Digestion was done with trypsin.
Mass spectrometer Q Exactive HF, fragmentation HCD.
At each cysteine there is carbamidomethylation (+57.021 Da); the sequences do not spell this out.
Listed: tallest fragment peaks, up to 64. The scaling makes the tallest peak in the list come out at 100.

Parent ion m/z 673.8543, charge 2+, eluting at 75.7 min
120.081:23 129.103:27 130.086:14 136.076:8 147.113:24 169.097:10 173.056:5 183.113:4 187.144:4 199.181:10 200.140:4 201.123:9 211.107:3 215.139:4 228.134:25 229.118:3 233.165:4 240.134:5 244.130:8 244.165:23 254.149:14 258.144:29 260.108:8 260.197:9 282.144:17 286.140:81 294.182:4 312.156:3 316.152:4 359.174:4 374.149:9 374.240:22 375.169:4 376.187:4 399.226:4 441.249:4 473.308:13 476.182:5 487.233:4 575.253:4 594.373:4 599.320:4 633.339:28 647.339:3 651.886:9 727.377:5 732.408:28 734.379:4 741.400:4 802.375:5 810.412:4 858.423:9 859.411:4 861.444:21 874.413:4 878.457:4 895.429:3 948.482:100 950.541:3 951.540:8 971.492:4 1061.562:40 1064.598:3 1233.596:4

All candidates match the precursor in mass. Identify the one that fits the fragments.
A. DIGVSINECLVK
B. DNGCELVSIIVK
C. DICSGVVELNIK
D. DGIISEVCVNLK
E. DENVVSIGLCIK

DGIISEVCVNLK, option D.

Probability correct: 99%
Explained peaks: 129.103 (y1-H2O) | 130.086 (y1-NH3) | 147.113 (y1) | 173.056 (b2) | 183.113 (internal IS-H2O) | 200.140 (internal NL-CO) | 201.123 (internal IS) | 211.107 (internal EV-H2O) | 228.134 (internal NL) | 229.118 (internal EV) | 258.144 (a3) | 260.108 (internal VC) | 260.197 (y2) | 286.140 (b3) | 316.152 (internal SEV) | 359.174 (internal VCV) | 374.149 (internal CVN) | 374.240 (y3) | 399.226 (b4) | 473.308 (y4) | 476.182 (internal SEVC) | 487.233 (internal CVNL) | 633.339 (y5) | 732.408 (y6) | 861.444 (y7) | 948.482 (y8) | 1061.562 (y9)